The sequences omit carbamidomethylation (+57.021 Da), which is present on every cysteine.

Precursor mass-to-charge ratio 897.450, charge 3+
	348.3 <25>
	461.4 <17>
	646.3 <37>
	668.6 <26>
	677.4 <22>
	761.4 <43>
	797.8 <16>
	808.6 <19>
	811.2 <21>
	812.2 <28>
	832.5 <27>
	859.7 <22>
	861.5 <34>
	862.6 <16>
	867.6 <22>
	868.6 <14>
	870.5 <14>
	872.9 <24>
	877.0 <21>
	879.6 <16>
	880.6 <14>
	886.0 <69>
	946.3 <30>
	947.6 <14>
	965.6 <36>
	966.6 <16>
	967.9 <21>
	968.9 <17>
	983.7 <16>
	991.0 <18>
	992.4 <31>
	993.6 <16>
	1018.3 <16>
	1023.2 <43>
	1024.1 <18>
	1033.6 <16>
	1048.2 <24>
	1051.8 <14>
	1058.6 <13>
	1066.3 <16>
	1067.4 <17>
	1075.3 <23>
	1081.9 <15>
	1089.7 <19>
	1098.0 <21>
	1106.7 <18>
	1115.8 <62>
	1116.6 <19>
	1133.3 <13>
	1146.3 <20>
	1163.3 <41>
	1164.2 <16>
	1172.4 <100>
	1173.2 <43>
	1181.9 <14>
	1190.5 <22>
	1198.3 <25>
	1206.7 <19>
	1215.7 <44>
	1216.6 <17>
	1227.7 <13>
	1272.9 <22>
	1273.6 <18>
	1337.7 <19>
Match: LSDHVVELVFTLFDENADGQLSNK (confidence 99%)
Mods: none
Molecular formula: C119H184N30O41
Intensity explained: 46%
Backbone bonds with an ion: 13 of 23
Observed mass: 2689.328 Da
Fragment annotation: 1172.4 = b21++, 1115.8 = b20++, 1215.7 = b22++, 1023.2 = b18++, 761.4 = y7, 646.3 = y6, 965.6 = b17++, 992.4 = b9, 946.3 = y9, 832.5 = y8, 348.3 = y3, 872.9 = b15++, 1075.3 = y10, 1272.9 = b23++, 1190.5 = y11, 677.4 = b12++, 1206.7 = b22-H2O++, 808.6 = b14++, 1337.7 = y12, 1106.7 = b20-H2O++, 461.4 = y4, 993.6 = b9 M+1, 1051.8 = b19++

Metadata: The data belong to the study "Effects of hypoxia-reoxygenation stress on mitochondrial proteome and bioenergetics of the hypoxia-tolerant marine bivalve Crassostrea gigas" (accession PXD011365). Sample organism: Magallana gigas. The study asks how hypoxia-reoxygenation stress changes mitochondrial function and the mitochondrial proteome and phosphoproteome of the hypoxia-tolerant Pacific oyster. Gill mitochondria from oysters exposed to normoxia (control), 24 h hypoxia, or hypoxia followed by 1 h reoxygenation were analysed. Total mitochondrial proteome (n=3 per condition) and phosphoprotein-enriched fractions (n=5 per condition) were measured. Sample conditions: material: gill mitochondria; extract: phosphoprotein-enriched mitochondrial proteins. Proteins were digested with trypsin. The fragmentation method was CID. Fragment tolerance: 0.5 m/z.